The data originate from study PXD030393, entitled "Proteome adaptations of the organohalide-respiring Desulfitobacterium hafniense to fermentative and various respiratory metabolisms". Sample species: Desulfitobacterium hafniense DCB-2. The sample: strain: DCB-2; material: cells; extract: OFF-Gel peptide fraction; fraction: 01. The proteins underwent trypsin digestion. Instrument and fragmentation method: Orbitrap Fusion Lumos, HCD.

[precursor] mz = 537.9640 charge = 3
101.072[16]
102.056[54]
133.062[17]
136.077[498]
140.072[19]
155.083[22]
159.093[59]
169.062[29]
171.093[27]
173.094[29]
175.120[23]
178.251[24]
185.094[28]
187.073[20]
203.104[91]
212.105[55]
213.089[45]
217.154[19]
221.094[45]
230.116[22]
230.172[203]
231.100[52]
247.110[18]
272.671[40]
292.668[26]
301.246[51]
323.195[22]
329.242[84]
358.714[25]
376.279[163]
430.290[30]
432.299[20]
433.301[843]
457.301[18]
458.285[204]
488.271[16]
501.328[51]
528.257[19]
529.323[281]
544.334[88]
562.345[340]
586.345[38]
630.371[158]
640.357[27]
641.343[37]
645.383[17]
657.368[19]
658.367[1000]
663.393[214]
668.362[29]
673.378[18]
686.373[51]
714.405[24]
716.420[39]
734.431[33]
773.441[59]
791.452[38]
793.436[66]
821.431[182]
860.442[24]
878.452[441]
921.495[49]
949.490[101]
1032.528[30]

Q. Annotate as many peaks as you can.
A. immonium E at 102.056, immonium Y at 136.077, int AT-H2O at 155.083, int AT at 173.094, int Q(deam)G at 187.073, int TQ(deam)-CO at 203.104, int GAT-H2O at 212.105, int TQ(deam)-H2O at 213.089, y2++ at 217.154, int YG at 221.094, int GAT at 230.116, intact tag at 230.172, int TQ(deam) at 231.100, a1 at 301.246, y4-H2O++ at 323.195, b1 at 329.242, y5-H2O++ at 358.714, y1 at 376.279, a2 at 430.290, y2 at 433.301, b2 at 458.285, a3 at 501.328, b3 at 529.323, y3-H2O at 544.334, y3 at 562.345, a4 at 630.371, b4-H2O at 640.357, y4-H2O at 645.383, b4 at 658.367, y4 at 663.393, y5-H2O at 716.420, y5 at 734.431, y6-H2O at 773.441, y6 at 791.452, a5 at 793.436, b5 at 821.431, b6-H2O at 860.442, b6 at 878.452, a7 at 921.495, b7 at 949.490, b8-H2O at 1032.528

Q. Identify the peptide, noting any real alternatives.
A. (tmt)-VEAEYGATQ(deam)GK(tmt) (99%)

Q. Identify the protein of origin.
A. Rubrerythrin (Dhaf_4567, B8FWS0), residues 129 to 139.